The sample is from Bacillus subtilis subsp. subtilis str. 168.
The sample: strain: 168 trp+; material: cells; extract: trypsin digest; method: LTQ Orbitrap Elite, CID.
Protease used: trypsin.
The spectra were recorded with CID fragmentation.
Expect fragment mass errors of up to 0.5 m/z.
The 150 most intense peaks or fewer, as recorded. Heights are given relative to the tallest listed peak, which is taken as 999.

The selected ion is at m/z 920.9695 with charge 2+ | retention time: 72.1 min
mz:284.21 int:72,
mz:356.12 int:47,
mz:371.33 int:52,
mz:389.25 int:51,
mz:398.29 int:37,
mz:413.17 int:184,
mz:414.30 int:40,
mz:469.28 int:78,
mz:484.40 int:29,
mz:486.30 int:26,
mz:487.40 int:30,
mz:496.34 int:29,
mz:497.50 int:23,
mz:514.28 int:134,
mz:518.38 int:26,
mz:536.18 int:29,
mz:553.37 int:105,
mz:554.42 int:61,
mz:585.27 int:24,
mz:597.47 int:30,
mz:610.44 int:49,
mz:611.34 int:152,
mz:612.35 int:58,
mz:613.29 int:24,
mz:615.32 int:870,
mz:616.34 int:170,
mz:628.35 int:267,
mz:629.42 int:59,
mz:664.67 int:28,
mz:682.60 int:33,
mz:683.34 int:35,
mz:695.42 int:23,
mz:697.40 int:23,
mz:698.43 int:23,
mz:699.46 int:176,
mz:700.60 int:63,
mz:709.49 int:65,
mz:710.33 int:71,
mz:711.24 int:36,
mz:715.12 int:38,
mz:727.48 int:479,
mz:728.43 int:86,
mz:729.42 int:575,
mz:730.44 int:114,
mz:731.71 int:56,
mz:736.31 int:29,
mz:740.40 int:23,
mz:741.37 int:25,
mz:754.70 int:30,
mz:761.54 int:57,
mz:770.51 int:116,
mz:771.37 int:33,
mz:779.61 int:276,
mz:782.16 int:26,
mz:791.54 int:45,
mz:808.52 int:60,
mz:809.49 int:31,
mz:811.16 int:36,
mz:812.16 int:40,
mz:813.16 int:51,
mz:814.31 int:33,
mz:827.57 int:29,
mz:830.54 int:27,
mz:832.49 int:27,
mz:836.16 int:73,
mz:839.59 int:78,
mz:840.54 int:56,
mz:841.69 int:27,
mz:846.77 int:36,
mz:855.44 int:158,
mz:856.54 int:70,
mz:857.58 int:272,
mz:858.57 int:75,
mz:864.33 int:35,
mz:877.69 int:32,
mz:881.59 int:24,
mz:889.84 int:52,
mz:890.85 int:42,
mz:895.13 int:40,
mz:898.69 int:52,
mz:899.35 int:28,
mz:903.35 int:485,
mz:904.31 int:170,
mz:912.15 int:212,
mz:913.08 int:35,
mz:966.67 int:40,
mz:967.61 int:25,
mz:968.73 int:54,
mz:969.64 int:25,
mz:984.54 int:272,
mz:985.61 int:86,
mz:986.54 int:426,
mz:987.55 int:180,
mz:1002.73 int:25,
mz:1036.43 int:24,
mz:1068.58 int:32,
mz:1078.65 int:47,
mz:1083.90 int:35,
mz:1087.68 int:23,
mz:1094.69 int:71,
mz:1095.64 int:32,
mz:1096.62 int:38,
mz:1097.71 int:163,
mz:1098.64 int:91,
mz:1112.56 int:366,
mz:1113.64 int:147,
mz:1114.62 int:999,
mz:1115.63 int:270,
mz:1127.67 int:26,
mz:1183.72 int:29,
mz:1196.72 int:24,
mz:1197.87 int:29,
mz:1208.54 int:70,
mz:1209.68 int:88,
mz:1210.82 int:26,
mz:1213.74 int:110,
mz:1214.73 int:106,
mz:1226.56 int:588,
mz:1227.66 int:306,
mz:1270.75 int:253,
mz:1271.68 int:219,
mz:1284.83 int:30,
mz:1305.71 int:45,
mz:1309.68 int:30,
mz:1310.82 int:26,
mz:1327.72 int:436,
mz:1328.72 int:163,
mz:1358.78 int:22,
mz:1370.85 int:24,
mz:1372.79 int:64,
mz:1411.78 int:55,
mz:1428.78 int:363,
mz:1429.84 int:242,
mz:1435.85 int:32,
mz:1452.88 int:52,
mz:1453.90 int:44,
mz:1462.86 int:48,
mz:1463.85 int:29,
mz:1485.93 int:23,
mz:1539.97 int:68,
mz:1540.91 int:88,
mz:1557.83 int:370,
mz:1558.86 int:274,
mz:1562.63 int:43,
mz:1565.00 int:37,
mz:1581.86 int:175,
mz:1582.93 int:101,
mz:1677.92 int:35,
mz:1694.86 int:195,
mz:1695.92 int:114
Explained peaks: y3 +ELK = 389.25, y4 +E = 518.38, y5 +P = 615.32, y6 +N = 729.42, y7 +Q = 857.58, y8 +E = 986.54, y9 +Q = 1114.62, y10 +V = 1213.74, y11 +G = 1270.75, y12 +G = 1327.72, y13 +T = 1428.78, y14 +E = 1557.83, y14 2+ = 779.61, b2 +(+57.02)-LI = 284.21, b3 +E = 413.17, b4 +T = 514.28, b6 +GG = 628.35, b7 +V = 727.48, b8 +Q = 855.44, b9 +E = 984.54, b10 +Q = 1112.56, b11 +N = 1226.56, b13 +PE = 1452.88, b14 +E = 1581.86, b15 +L = 1694.86, y3-H2O = 371.33, y5-H2O = 597.47, y9-H2O = 1096.62, y12-H2O = 1309.68, y14-H2O 2+ = 770.51, b4-H2O = 496.34, b5-H2O = 553.37, b6-H2O = 610.44, b6-NH3 = 611.34, b7-H2O = 709.49, b10-H2O = 1094.69, b11-NH3 = 1209.68, b12-H2O = 1305.71, b15-NH3 = 1677.92, a4 = 486.30, a7 = 699.46, p-H2O 2+ = 912.15, b3 isotope = 414.30, b6-NH3 isotope = 612.35, y5 isotope = 616.34, b6 isotope = 629.42, b7 isotope = 728.43, y6 isotope = 730.44, b8 isotope = 856.54, y7 isotope = 858.57, b9 isotope = 985.61, y8 isotope = 987.55, b10 isotope = 1113.64, y9 isotope = 1115.63, b11-NH3 isotope = 1210.82, y10 isotope = 1214.73, b11 isotope = 1227.66, y11 isotope = 1271.68, y12-H2O isotope = 1310.82, y12 isotope = 1328.72, y13 isotope = 1429.84, b13 isotope = 1453.90, y14 isotope = 1558.86, b14 isotope = 1582.93, b15 isotope = 1695.92
Suggested sequence: (+57.02)-LIETGGVQEQNPEELK (0.70)
Observed mass: 1839.924 Da